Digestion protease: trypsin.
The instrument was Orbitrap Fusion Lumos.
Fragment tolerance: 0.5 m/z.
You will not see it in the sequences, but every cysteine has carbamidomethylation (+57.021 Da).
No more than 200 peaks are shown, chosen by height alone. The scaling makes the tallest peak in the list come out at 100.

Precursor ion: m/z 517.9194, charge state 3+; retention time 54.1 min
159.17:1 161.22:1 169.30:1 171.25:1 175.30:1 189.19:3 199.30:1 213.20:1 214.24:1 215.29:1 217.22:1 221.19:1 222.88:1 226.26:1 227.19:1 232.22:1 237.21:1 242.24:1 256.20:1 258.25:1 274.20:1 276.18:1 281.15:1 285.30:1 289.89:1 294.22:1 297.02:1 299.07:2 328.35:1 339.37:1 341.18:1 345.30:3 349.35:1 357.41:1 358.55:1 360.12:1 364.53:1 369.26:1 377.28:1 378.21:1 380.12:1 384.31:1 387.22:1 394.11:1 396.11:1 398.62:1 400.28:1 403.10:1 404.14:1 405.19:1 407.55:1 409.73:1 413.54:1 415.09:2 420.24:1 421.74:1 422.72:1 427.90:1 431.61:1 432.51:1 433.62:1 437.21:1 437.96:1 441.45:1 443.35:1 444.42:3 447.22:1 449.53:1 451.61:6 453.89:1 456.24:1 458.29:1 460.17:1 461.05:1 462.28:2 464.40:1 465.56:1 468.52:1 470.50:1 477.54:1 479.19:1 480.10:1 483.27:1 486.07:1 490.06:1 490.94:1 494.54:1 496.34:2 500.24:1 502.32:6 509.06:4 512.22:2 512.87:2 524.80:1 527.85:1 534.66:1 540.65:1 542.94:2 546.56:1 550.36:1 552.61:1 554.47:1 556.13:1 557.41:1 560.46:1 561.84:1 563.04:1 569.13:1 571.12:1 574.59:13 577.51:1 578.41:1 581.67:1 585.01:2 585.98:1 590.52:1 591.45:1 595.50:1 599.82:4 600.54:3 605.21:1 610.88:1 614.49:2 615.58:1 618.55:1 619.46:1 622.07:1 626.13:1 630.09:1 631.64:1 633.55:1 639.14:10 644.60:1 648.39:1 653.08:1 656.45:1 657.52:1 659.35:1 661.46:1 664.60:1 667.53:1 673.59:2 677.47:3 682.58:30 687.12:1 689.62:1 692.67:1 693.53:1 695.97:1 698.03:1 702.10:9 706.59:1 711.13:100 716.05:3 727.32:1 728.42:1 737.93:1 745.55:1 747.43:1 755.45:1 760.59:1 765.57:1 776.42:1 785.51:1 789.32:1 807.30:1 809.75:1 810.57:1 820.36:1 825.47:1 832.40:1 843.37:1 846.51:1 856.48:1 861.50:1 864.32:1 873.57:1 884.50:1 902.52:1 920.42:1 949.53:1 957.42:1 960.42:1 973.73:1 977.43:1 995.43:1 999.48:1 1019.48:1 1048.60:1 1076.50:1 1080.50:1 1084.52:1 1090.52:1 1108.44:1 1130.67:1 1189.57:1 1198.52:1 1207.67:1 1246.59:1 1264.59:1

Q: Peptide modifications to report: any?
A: No reportable modification.

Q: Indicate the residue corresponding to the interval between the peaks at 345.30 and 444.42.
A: The gap comes to 99.12. The residue that fits is valine (V), residue mass 99.07.

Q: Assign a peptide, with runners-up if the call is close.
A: MGSEMDRMGLVLGR
Reliability: confident
Competing matches: none in contention

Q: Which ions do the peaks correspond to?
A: y3 (345.30), y4 (444.42), y6 (614.49), y8^2+ (451.61), y9^2+ (509.06), y10^2+ (574.59), y11^2+ (639.14), y12^2+ (682.58), y13^2+ (711.13), b2 (189.19), y13-H2O^2+ (702.10), y6 isotope (615.58)

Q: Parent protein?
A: Heterogeneous nuclear ribonucleoprotein M isoform X2 (HNRNPM, A0A6J0SJE8), residues 453 to 466.

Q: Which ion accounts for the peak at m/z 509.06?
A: The peak at m/z 509.06 is assigned to y9^2+, which represents the last 9 residues (DRMGLVLGR), charge 2+.

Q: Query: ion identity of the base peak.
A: The peak at m/z 711.13 is assigned to y13^2+, which represents the last 13 residues (GSEMDRMGLVLGR), charge 2+.

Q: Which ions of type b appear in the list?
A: b2.